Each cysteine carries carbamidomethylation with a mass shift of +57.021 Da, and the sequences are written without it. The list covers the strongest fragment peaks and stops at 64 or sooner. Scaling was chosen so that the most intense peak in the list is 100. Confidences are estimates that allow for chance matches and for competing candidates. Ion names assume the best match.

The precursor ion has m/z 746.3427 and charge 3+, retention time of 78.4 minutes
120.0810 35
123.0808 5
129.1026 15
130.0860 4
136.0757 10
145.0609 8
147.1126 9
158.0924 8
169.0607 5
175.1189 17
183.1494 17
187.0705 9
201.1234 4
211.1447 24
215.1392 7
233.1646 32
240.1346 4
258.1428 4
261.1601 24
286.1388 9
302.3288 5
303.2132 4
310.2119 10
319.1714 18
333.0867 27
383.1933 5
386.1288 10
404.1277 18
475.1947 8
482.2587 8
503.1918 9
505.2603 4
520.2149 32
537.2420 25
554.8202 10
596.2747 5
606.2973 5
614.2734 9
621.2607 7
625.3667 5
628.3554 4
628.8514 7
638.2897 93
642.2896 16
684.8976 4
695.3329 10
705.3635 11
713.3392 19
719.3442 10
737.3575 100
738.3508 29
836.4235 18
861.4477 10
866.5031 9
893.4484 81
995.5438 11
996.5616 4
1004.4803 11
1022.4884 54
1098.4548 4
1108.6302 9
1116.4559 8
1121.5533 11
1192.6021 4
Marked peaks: 175.1189 is y1; 319.1714 is y3; 537.2420 is y4; 638.2897 is y5; 737.3575 is y6; 836.4235 is y7; 893.4484 is y8; 1022.4884 is y9; 1121.5533 is y10; 1192.6021 is y11; 614.2734 is b7; 713.3392 is b8; 1116.4559 is b12; 158.0924 is y1-NH3; 520.2149 is y4-NH3; 621.2607 is y5-NH3; 719.3442 is y6-H2O; 1004.4803 is y9-H2O; 386.1288 is b5-H2O; 596.2747 is b7-H2O; 695.3329 is b8-H2O; 1098.4548 is b12-H2O; 145.0609 is a2; 183.1494 is internal-PL-CO; 187.0705 is internal-DA; 201.1234 is internal-VT; 211.1447 is internal-PL; 286.1388 is internal-DAV; 310.2119 is internal-PLV; 333.0867 is internal-CGD; 642.2896 is internal-PLVCGD
Candidates:
1. GDSGSPLVCGDAVEGVVTW[Dioxidation]GSR [90%]
Modifications: dioxidation on W19
Formula: C92H145N27O36S
Calculated monoisotopic mass: 2236.0066 Da
Precursor error: -0.2 ppm
Matched intensity: 67%
Bonds covered: 12 of 21
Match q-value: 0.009
Protein match: Complement factor D (Cfd, P03953)
Protein's organism: Mus musculus
Residues the ladder does not order: G1-L7, C9-D11, G20-S21

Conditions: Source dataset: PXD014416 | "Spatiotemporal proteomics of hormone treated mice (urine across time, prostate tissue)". Source species: Mus musculus. Experimental condition: material: urine; treatment: untreated (before hormone pellet); time: 0 weeks. Protease used: trypsin. Data were collected with HCD fragmentation on Q Exactive.